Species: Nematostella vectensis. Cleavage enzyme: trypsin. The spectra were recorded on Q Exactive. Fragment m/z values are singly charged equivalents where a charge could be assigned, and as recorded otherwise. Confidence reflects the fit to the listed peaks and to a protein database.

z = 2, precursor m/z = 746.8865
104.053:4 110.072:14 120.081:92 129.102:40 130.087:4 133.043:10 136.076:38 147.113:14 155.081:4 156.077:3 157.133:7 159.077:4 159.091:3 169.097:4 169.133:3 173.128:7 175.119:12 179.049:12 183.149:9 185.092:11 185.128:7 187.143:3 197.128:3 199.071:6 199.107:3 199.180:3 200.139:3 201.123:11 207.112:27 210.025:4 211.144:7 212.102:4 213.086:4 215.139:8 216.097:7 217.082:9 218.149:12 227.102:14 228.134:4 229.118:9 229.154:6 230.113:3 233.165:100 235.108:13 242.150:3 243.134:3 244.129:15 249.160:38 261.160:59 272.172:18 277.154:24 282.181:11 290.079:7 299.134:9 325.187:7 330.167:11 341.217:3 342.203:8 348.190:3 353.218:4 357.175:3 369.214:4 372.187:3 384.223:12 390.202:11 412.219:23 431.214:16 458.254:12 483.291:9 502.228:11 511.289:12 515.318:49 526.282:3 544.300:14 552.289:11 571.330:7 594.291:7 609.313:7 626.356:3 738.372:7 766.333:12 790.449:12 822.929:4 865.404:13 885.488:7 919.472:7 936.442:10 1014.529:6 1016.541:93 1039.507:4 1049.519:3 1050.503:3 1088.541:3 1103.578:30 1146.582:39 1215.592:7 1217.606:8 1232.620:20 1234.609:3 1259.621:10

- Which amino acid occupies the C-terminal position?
  Lysine, K.

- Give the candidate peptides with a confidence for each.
  1) FLESPEFQPSIAK, secure, 99%

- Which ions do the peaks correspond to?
  233.165  a2
1016.541  y9
120.081  imm F
261.160  b2
515.318  y5
129.102  y1-H2O
1103.578  y10
1232.620  y11
147.113  y1
227.102  internal PE
790.449  y7
218.149  y2
201.123  y2-NH3
552.289  y10++
390.202  b3
330.167  internal LES
185.092  internal SP
502.228  internal PEFQ
217.082  internal ES
215.139  internal LE-CO
738.372  p-NH3++
157.133  internal IA-CO
185.128  internal IA
1215.592  y11-NH3
199.071  internal ES-H2O
369.214  internal PSIA
130.087  y1-NH3
243.134  internal LE
200.139  y2-H2O
626.356  y6-NH3
199.107  internal PE-CO
372.187  b3-H2O

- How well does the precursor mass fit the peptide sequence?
  Theoretical m/z = 746.8877, thus error = -1.7 ppm.

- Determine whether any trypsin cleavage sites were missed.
  No.